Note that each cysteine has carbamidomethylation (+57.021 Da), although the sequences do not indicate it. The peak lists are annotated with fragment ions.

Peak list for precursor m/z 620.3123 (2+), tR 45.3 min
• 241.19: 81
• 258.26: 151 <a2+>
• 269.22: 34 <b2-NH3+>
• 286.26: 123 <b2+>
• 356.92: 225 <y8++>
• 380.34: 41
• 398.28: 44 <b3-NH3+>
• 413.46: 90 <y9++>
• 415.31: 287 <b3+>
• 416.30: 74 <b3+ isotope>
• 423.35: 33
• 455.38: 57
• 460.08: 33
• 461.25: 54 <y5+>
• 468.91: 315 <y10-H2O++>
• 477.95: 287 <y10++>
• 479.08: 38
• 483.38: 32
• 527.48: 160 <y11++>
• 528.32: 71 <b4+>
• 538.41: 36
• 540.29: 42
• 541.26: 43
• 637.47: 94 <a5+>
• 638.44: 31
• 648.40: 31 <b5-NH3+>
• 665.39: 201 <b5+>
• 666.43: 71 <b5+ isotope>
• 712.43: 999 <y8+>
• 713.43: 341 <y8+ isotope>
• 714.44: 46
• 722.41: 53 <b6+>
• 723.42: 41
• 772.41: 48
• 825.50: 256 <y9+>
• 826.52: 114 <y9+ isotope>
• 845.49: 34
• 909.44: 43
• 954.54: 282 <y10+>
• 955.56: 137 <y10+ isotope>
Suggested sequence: WVEIHGGGSAAR
Probability: 99%
Modifications: none; Chemical formula: C54H82N18O16; Mass error: -4.5 ppm; Matched intensity: 87%; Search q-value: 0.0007; Protein: Hydrolase (B9G79_02085, A0A1Z3ND29); Residues: 58-69; Protein's organism: Bdellovibrio bacteriovorus; Measured neutral mass: 1238.610 Da; Order taken from the database: G8-R12

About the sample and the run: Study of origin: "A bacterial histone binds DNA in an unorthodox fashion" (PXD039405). Experimental condition: organism: Bdellovibrio bacteriovorus; material: cells; extract: sucrose gradient top fraction (soluble cytosolic proteins); method: LTQ Orbitrap Velos, CID, 120 min stepped gradient. Digestion protease: trypsin. The experiment used CID for fragmentation. Fragment tolerance: 0.5 m/z.